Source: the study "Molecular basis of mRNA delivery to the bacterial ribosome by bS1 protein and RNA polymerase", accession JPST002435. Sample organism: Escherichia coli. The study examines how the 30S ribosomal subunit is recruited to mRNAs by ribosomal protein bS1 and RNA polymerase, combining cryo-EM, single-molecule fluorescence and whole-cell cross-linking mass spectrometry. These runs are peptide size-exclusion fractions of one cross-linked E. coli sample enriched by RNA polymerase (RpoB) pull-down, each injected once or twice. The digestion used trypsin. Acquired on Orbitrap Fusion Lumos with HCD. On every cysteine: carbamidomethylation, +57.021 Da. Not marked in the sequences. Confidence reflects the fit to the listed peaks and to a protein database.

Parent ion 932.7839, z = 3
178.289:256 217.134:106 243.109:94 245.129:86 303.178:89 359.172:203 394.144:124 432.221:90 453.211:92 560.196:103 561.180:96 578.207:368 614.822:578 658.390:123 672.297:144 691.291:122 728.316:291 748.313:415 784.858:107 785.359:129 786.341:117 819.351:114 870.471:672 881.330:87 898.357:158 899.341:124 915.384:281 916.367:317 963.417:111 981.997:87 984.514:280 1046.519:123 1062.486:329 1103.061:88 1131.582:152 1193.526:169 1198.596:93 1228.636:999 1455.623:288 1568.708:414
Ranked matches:
- NFQFASHMVMFDLPFNPDLLEQR (very strong, 99%)
PTMs: none
Elemental formula: C128H186N32O35S2
Calculated mass: 2795.3200 Da
Mass error: +3.5 ppm
Share of listed intensity explained: 62%
Bond coverage: 11 of 22
Fragment assignments: 303.178 -> y2+ | 432.221 -> y3+ | 658.390 -> y5+ | 870.471 -> y7+ | 984.514 -> y8+ | 1131.582 -> y9+ | 1228.636 -> y10+ | 614.822 -> y10++ | 963.417 -> b8+ | 1062.486 -> b9+ | 1193.526 -> b10+ | 1455.623 -> b12+ | 728.316 -> b12++ | 1568.708 -> b13+ | 784.858 -> b13++ | 217.134 -> internal-PF-CO | 245.129 -> internal-PF | 359.172 -> internal-PFN | 394.144 -> internal-MFD | 785.359 -> b13++ isotope